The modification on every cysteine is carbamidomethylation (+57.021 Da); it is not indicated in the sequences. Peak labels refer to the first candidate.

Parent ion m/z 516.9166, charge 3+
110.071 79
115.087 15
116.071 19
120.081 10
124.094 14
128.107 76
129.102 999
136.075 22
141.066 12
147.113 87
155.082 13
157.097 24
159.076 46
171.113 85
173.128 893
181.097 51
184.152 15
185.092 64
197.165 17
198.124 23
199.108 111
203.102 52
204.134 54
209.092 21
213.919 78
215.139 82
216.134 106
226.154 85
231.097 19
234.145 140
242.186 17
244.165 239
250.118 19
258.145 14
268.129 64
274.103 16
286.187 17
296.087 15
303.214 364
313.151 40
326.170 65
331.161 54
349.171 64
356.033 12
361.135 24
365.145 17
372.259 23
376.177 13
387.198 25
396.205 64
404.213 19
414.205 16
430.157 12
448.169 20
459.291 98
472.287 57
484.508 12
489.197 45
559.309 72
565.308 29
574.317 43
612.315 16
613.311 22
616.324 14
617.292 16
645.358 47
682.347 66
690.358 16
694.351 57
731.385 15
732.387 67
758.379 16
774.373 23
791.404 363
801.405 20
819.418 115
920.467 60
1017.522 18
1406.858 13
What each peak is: y1-18 (129.10) | y1 (147.11) | a2 (173.13) | y2-18 (226.15) | y2 (244.17) | int(SAD) (274.10) | int(DSK-18) (313.15) | int(DSK) (331.16) | int(SSAD) (361.14) | y3 (372.26) | y4 (459.29) | y5 (574.32) | y6 (645.36) | y7 (732.39) | y8-18 (801.41) | y8 (819.42) | y9 (920.47) | y10 (1017.52)
Sequences that fit: {"SIEDSPTSSADSKPK": "near certain"}
PTMs: none | Share of listed intensity explained: 50% | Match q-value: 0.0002 | Observed mass: 1547.728 Da | Cleavage: one end was not made by the enzyme | Order not shown by the fragments: S1-S5

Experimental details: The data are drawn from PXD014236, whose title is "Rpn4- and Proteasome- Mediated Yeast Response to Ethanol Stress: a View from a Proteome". The material is from Saccharomyces cerevisiae. Sample details: medium: YPD. Proteins were proteolysed with trypsin. Mass spectrometer used: Q Exactive HF.